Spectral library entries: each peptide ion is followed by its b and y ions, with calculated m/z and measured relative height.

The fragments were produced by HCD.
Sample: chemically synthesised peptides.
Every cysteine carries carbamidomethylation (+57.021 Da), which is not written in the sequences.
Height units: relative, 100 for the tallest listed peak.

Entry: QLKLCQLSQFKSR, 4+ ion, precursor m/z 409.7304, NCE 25
175.12 8 y1
195.63 2 y3++
242.15 5 b2
262.15 30 y2
269.16 10 y4++
289.17 2 y7+++
322.18 4 b5++
333.19 7 y5++
376.71 99 y6++
385.20 8 y9+++
390.25 31 y3
422.89 2 y10+++
433.25 100 y7++
465.59 47 y11+++
483.33 27 b4
487.93 2 b12+++
497.28 28 y8++
503.29 26 y12+++
537.31 45 y4
577.29 21 y9++
633.83 22 y10++
643.36 20 b5
665.37 16 y5
697.88 2 y11++
752.40 27 y6
865.49 4 y7

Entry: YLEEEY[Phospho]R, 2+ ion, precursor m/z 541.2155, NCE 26
175.12 4 y1
277.15 55 b2
403.14 3 y5++
406.20 9 b3
418.15 13 y2
459.68 11 y6++
535.24 2 b4
547.19 19 y3
676.23 32 y4
805.28 100 y5
918.36 28 y6

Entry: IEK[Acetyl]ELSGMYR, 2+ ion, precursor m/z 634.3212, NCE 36
175.12 24 y1
243.13 20 b2
338.18 9 y2
413.24 27 b3
469.22 5 y3
513.26 1 y8++
526.24 33 y4
542.28 5 b4
613.28 80 y5
726.36 93 y6
855.40 100 y7
1025.51 80 y8
1154.55 28 y9

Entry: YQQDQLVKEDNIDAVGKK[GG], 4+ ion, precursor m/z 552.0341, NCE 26
261.16 12 y1
273.17 10 y4++
292.13 27 b2
308.69 5 y5++
366.21 3 y6++
389.25 21 y2
420.19 4 b3
446.27 100 y3
545.34 51 y4
566.79 5 b9++
616.38 60 y5
624.30 21 b10++
638.67 6 y16+++
663.27 13 b5
681.32 89 b11++
731.40 61 y6
737.86 9 b12++
776.36 10 b6
795.38 39 b13++
830.89 12 b14++
875.43 23 b7

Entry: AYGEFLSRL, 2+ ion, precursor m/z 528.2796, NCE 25
132.10 3 y1
235.11 28 b2
288.20 2 y2
292.13 9 b3
318.20 1 y5++
375.24 14 y3
411.23 1 y7++
421.17 10 b4
488.32 17 y4
492.76 13 y8++
568.24 3 b5
635.39 36 y5
681.32 3 b6
764.43 9 y6
821.45 100 y7
984.51 2 y8

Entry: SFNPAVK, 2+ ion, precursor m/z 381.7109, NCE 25
147.11 11 y1
207.64 2 y4++
235.11 43 b2
246.18 16 y2
264.66 2 y5++
317.22 9 y3
338.19 5 y6++
349.15 4 b3
414.27 68 y4
517.24 1 b5
528.31 100 y5
675.38 9 y6